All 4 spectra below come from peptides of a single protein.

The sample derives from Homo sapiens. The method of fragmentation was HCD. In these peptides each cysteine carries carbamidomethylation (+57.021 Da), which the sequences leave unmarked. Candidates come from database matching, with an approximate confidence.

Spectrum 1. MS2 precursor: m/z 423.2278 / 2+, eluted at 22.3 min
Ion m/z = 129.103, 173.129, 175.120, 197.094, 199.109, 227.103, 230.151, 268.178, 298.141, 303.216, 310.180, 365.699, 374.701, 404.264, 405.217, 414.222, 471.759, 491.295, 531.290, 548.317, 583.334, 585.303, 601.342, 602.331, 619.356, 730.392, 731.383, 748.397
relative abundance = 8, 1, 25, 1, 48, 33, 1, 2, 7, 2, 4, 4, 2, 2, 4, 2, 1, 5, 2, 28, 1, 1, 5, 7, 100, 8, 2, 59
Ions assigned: y1 = 175.120, y2 = 303.216, y3 = 404.264, y4 = 491.295, y5 = 548.317, y6 = 619.356, y6 2+ = 310.180, y7 = 748.397, y7 2+ = 374.701, b2 = 227.103, b3 = 298.141, y5-NH3 = 531.290, y6-H2O = 601.342, y6-NH3 = 602.331, y7-H2O = 730.392, y7-H2O 2+ = 365.699, a2 = 199.109, parent-H2O 2+ = 414.222, internal TK = 230.151
Possible peptides:
  PEAGSTKR [0.99]

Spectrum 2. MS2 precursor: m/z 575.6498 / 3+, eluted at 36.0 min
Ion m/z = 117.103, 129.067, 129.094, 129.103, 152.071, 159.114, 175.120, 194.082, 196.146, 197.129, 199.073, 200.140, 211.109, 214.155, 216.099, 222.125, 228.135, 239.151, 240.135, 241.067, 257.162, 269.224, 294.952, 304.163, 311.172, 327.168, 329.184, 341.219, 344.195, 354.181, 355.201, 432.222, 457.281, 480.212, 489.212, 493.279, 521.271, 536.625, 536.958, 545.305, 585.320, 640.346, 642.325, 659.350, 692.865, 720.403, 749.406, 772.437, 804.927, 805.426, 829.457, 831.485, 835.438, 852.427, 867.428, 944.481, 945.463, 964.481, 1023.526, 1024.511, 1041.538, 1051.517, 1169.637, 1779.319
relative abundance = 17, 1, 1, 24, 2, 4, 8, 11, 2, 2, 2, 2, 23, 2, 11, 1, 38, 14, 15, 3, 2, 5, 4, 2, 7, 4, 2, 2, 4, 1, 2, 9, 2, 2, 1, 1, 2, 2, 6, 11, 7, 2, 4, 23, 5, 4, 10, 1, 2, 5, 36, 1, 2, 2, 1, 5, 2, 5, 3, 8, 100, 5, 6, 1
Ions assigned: y1 = 175.120, y2 = 304.163, y3 = 432.222, y4 = 545.305, y5 = 659.350, y6 = 772.437, y7 = 829.457, y8 = 944.481, y9 = 1041.538, y9 2+ = 521.271, y10 = 1169.637, y10 2+ = 585.320, y12 2+ = 692.865, y13 2+ = 749.406, b2 = 228.135, b3 = 341.219, y5-NH3 = 642.325, y9-H2O = 1023.526, y9-NH3 = 1024.511, y11-H2O 2+ = 640.346, y14-NH3 2+ = 804.927, b2-NH3 = 211.109, a2 = 200.140, internal SQ = 216.099, internal QK = 257.162, internal QLS-H2O = 311.172, internal QLS = 329.184, internal SQK = 344.195, internal LSQK = 457.281
Possible peptides:
  VQLSQKPDGINLQER [0.99]

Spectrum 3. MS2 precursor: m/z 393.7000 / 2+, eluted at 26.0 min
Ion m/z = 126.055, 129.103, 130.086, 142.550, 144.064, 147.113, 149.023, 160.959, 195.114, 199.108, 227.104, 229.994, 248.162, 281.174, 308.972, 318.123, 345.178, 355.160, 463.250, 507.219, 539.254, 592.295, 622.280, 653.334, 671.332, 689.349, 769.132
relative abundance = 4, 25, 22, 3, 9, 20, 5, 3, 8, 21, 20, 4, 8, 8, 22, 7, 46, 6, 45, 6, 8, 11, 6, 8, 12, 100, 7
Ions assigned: y1 = 147.113, y2 = 248.162, y5 = 463.250, y6 = 592.295, y7 = 689.349, y7 2+ = 345.178, b2 = 195.114, y1-H2O = 129.103, y1-NH3 = 130.086, y7-H2O = 671.332, b7-H2O = 622.280, internal PE-CO = 199.108, internal PE = 227.104, internal PEAG = 355.160
Possible peptides:
  PPEAGSTK [0.90]

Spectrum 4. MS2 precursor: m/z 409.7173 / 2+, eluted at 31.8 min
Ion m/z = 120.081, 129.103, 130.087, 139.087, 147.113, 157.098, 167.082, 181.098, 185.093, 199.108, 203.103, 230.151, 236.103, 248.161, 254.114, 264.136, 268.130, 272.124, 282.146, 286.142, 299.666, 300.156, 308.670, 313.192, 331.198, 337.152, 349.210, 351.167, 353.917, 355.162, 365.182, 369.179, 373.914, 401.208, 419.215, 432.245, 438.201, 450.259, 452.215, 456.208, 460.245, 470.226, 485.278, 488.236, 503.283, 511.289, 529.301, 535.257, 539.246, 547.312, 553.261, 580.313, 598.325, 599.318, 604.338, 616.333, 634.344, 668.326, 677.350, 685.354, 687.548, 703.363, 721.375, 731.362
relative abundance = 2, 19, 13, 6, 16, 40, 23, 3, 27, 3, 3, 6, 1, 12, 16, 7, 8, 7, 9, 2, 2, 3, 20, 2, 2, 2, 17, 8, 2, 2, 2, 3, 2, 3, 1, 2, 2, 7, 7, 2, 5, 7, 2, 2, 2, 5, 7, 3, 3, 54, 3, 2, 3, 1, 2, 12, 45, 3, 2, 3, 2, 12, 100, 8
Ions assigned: y1 = 147.113, y2 = 248.161, y3 = 349.210, y4 = 450.259, y5 = 547.312, y6 = 634.344, y7 = 721.375, b2 = 185.093, b3 = 272.124, b4 = 369.179, b5 = 470.226, y1-H2O = 129.103, y1-NH3 = 130.087, y2-H2O = 230.151, y3-H2O = 331.198, y4-H2O = 432.245, y5-H2O = 529.301, y6-H2O = 616.333, y6-H2O 2+ = 308.670, y7-H2O = 703.363, b2-H2O = 167.082, b3-H2O = 254.114, b4-H2O = 351.167, b5-H2O = 452.215, b6-H2O = 553.261, a2 = 157.098, parent-NH3 2+ = 401.208, internal PT-H2O = 181.098, internal PT = 199.108, internal TT = 203.103, internal SPT-H2O = 268.130, internal PTT-H2O = 282.146, internal SPT = 286.142, internal PTT = 300.156
Possible peptides:
  PSSPTTTK [0.99]

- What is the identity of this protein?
  RNA-binding protein Nova-1 (NOVA1, P51513).

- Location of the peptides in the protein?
  PPEAGSTK (33-40), PEAGSTKR (34-41), PSSPTTTK (152-159), VQLSQKPDGINLQER (205-219).

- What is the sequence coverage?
  Coverage: 32 of 507 residues, 6%.